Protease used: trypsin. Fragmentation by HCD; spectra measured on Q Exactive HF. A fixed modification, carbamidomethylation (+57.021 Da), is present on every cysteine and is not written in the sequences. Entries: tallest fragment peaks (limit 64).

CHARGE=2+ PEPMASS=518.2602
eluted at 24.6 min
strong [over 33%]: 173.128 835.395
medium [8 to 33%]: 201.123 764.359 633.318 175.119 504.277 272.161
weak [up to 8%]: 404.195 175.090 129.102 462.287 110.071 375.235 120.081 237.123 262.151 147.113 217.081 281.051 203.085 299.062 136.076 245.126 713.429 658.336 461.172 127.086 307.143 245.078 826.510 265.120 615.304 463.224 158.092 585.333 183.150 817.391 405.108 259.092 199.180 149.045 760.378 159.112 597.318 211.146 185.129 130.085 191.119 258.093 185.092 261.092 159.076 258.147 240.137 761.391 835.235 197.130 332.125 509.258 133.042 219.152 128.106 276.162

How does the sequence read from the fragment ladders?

The precursor at m/z 518.2602, charge 2+, has a neutral mass of 1034.506 Da.

y ions: C-terminus first, starting mass water plus a proton (19.018):
y1 175.119: +156.101 = R
y2 262.151: +87.032 = S
y3 375.235: +113.084 = L/I
y4 504.277: +129.042 = E
y5 633.318: +129.041 = E
y6 764.359: +131.041 = M
y7 835.395: +71.036 = A
End of the y ladder to MH+: 200.12 = a gap consistent with L/I + S, or T + V

b series | from N-terminus | start H+ (1.007):
b2 201.123: +200.116 = a gap consistent with L/I + S, or T + V
b3 272.161: +71.038 = A

The steps fix [200.116 Da]AMEELSR, where a mass stands for residues that they leave open. Read L as L or I.

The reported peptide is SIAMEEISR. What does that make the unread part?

The gap of 200.116 is SI, calculated 200.116.
Whole peptide: calculated 1034.507 Da, measured 1034.506.

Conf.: 0.99
Interpreted peaks:
mz,ion
175.119,y1
262.151,y2
375.235,y3
504.277,y4
633.318,y5
764.359,y6
835.395,y7
201.123,b2
272.161,b3
158.092,y1-NH3
245.126,y2-NH3
615.304,y5-H2O
817.391,y7-H2O
173.128,a2
509.258,precursor-H2O^2
175.090,AM-CO internal
185.129,IA internal
203.085,AM internal
259.092,EE internal
261.092,ME internal
332.125,AME internal
461.172,AMEE internal